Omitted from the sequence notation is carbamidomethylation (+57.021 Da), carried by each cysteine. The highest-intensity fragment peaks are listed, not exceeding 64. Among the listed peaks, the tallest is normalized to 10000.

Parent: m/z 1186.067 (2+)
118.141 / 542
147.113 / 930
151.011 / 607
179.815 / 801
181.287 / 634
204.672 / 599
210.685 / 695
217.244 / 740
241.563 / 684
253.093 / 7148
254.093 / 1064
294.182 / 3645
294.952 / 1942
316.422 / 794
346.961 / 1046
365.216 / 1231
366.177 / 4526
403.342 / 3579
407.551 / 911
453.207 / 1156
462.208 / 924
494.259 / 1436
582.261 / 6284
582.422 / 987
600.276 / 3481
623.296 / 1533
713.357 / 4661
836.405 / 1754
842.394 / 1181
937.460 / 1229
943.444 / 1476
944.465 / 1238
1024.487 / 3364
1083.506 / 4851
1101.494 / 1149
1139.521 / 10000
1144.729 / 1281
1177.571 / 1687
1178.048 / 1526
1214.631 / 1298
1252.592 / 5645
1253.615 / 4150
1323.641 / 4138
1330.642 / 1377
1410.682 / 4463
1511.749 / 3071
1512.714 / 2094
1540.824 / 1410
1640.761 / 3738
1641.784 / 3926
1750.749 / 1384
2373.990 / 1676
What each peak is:
| m/z | ion |
|---|---|
| 147.113 | y1 |
| 294.182 | y2 |
| 365.216 | y3 |
| 494.259 | y4 |
| 623.296 | y5 |
| 836.405 | y7 |
| 937.460 | y8 |
| 1024.487 | y9 |
| 1139.521 | y10 |
| 1252.592 | y11 |
| 1323.641 | y12 |
| 1410.682 | y13 |
| 1511.749 | y14 |
| 1640.761 | y15 |
| 253.093 | b2-H2O |
| 366.177 | b3-H2O |
| 453.207 | b4-H2O |
| 600.276 | b5-H2O |
| 713.357 | b6-H2O |
| 842.394 | b7-H2O |
| 943.444 | b8-H2O |
| 1330.642 | b12-NH3 |
| 1177.571 | prec-NH3 2+ |
Top hit: (+42.01)-NNLSFIETSALDSTNVEEAFK
Confidence: 0.99
Elemental formula: C103H159N25O39 | Calculated mass: 2370.1227 Da | Share of listed intensity explained: 60% | Bonds covered: 14 of 20 | Protein match: Ras-related protein Rab-11B (RAB11B, Q15907) | Residues: 146-166

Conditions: Sample source (organism): Homo sapiens. The protein sample was treated with trypsin for digestion. Fragmentation technique: HCD.